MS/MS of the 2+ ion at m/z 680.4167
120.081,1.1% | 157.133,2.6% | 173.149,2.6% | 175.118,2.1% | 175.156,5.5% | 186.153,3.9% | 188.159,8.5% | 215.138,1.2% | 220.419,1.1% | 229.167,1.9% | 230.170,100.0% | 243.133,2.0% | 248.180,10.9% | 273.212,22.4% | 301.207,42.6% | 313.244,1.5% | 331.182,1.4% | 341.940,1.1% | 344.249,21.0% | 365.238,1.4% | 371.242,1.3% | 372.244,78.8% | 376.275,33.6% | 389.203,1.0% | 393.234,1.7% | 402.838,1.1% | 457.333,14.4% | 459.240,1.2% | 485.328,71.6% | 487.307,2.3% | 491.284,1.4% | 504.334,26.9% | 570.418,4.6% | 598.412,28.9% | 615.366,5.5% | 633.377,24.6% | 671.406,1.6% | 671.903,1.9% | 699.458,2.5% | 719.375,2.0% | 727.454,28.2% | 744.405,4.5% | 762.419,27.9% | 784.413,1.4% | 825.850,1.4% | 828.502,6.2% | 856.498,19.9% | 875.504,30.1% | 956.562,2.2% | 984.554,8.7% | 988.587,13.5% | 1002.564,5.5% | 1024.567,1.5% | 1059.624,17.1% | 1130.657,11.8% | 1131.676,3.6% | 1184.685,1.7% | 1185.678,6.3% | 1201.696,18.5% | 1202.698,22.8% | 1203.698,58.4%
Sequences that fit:
1. (+229.16)-AAIIEEQK(+229.16) | very high, 99%
PTMs: a TMT 6/10/11-plex tag on the N-terminus and a TMT 6/10/11-plex tag on K8
Chemical formula: C55[13C]8H108N12[15N]2O18
Theoretical neutral mass: 1358.8175 Da
Error: +1.0 ppm
Intensity explained: 77%
Bond coverage: 7 of 7
Measured neutral mass: 1358.819 Da
What each peak is:
376.28 → y1 +K(+229.16)
504.33 → y2 +Q
633.38 → y3 +E
762.42 → y4 +E
875.50 → y5 +I
988.59 → y6 +I
1059.62 → y7 +A
301.21 → b1 +(+229.16)-A
372.24 → b2 +A
485.33 → b3 +I
598.41 → b4 +I
727.45 → b5 +E
856.50 → b6 +E
984.55 → b7 +Q
487.31 → y2-NH3
615.37 → y3-H2O
744.41 → y4-H2O
273.21 → a1
344.25 → a2
457.33 → a3
570.42 → a4
699.46 → a5
828.50 → a6
956.56 → a7
671.41 → precursor-H2O²⁺
671.90 → precursor-NH3²⁺
215.14 → IE-CO internal
243.13 → IE internal
230.17 → intact tag

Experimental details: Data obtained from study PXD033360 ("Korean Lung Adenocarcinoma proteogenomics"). Sample organism: Homo sapiens. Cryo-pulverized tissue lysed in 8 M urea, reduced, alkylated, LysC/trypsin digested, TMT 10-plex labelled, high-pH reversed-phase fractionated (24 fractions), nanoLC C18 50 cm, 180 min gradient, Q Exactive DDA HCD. Sample conditions: material: lung tissue; clinical group: never-smoker lung adenocarcinoma without EGFR or ALK alteration; extract: tryptic peptides, high-pH reversed-phase fraction, global proteome; fraction: 12. The proteins were cleaved with trypsin. Acquired on Q Exactive with HCD.